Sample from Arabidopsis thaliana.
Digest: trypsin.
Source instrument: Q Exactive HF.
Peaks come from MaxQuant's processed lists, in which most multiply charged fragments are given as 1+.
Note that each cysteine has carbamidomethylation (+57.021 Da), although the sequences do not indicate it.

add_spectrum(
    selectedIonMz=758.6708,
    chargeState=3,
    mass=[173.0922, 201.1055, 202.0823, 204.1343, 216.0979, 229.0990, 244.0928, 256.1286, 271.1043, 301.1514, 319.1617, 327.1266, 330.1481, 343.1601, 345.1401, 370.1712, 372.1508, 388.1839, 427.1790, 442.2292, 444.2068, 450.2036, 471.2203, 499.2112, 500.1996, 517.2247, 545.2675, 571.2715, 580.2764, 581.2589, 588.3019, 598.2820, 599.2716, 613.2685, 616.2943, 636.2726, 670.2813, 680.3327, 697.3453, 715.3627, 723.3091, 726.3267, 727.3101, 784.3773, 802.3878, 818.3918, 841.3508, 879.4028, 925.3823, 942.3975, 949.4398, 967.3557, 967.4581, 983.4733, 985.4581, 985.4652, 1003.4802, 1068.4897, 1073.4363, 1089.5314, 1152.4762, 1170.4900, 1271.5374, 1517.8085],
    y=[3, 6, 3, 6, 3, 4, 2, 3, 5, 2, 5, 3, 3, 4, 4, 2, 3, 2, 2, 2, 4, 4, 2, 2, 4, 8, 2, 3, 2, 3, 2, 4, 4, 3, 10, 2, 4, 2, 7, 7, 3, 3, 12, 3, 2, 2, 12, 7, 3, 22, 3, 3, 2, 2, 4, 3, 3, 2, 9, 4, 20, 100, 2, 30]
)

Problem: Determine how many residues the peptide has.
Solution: Number of residues: 22.

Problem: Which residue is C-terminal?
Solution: K (lysine).

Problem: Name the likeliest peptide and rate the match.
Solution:
1) ATTNEVVSNSTPMTNGGYMN[Deamidated]GK: near certain

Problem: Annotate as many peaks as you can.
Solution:
204.1343 → y2+
319.1617 → y3+
450.2036 → y4+
613.2685 → y5+
670.2813 → y6+
727.3101 → y7+
841.3508 → y8+
942.3975 → y9+
1073.4363 → y10+
1170.4900 → y11+
1271.5374 → y12+
636.2726 → y12++
879.4028 → y17++
173.0922 → b2+
388.1839 → b4+
517.2247 → b5+
616.2943 → b6+
715.3627 → b7+
802.3878 → b8+
1003.4802 → b10+
301.1514 → y3-H2O+
925.3823 → y9-NH3+
1152.4762 → y11-H2O+
256.1286 → b3-H2O+
370.1712 → b4-H2O+
499.2112 → b5-H2O+
500.1996 → b5-NH3+
598.2820 → b6-H2O+
599.2716 → b6-NH3+
697.3453 → b7-H2O+
784.3773 → b8-H2O+
985.4581 → b10-H2O+
588.3019 → a6+
201.1055 → internal PM-CO
202.0823 → internal SN
216.0979 → internal TN
229.0990 → internal PM
244.0928 → internal NE
330.1481 → internal TPM
343.1601 → internal NEV
345.1401 → internal TNE
442.2292 → internal NEVV
444.2068 → internal TNEV

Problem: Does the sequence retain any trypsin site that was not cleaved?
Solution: No.